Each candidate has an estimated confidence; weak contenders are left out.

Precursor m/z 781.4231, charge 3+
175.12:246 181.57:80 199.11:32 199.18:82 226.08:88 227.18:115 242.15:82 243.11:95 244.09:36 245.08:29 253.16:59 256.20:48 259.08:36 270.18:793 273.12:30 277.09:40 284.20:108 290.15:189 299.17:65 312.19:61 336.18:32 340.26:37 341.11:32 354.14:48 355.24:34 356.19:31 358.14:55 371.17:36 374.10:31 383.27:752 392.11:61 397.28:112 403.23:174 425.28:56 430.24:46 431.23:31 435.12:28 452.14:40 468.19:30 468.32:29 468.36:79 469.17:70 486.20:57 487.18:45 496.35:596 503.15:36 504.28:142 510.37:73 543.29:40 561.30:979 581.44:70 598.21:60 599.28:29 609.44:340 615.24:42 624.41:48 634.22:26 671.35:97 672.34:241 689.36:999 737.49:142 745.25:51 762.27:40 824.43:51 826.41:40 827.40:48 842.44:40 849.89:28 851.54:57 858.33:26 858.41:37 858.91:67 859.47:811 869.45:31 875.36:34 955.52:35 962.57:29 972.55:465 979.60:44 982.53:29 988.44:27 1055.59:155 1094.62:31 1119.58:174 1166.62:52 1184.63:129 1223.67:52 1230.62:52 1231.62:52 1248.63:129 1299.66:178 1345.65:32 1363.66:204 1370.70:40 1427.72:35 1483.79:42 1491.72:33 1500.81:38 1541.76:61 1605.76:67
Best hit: VK[Acetyl]LLIQNQDEM[Oxidation]LK[Acetyl]QGTLDR - 0.90
PTMs: acetylation on K2, oxidation on M11 and acetylation on K13 | Matched intensity: 89% | Bond coverage: 17 of 18 | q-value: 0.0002 | Measured neutral mass: 2341.247 Da
What each peak is: y6 = 689.36 | y5 = 561.30 | y7 = 859.47 | b2 = 270.18 | b3 = 383.27 | b4 = 496.35 | y8 = 972.55 | b5 = 609.44 | y1 = 175.12 | y6-NH3 = 672.34 | y11 = 1363.66 | y2 = 290.15 | y11-CH4SO = 1299.66 | y9 = 1119.58 | y3 = 403.23 | y9-CH4SO = 1055.59 | b6 = 737.49 | y4 = 504.28 | y10 = 1248.63 | y10-CH4SO = 1184.63 | int(LL) = 227.18 | int(K[Acetyl]LL) = 397.28 | int(K[Acetyl]L) = 284.20 | y6-H2O = 671.35 | int(QN) = 243.11 | int(LL-CO) = 199.18 | int(IQ) = 242.15 | a4 = 468.36 | int(K[Acetyl]LLI) = 510.37 | a5 = 581.44 | y14-NH3²⁺ = 858.91 | y13 = 1605.76 | int(K[Acetyl]Q) = 299.17 | int(DEM[Oxidation]) = 392.11 | y13-CH4SO = 1541.76 | b2-NH3 = 253.16 | b7 = 851.54 | int(QNQD) = 486.20 | int(NQD) = 358.14 | y10-H2O isotope = 1231.62 | y10-H2O = 1230.62 | b10 = 1223.67 | int(K[Acetyl]L-CO) = 256.20 | y7²⁺ = 430.24 | int(NQDE) = 487.18 | b8 = 979.60 | b12 = 1483.79 | b11 = 1370.70 | int(EM[Oxidation]) = 277.09 | y5-H2O = 543.29 | y7-NH3 = 842.44 | int(LLI) = 340.26 | y14-H2O²⁺ = 858.41 | int(QNQ) = 371.17 | int(EM[Oxidation]-H2O) = 259.08 | int(QD) = 244.09 | y12-CH4SO = 1427.72 | y8-NH3 = 955.52 | int(LIQ) = 355.24 | y12 = 1491.72 | y11-H2O = 1345.65 | y6-H2O²⁺ = 336.18 | int(M[Oxidation]LK[Acetyl]) = 431.23 | int(DEM[Oxidation]-H2O) = 374.10 | int(IQN) = 356.19 | b9 = 1094.62 | y2-NH3 = 273.12 | int(LLIQ) = 468.32 | b8-NH3 = 962.57 | int(DE) = 245.08

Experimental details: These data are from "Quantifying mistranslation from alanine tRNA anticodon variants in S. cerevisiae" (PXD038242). Derived from Saccharomyces cerevisiae. Sample details: material: cells; medium: medium lacking leucine and uracil. Protease: trypsin. Mass spectrometer: Orbitrap Eclipse. Fragmentation method: HCD.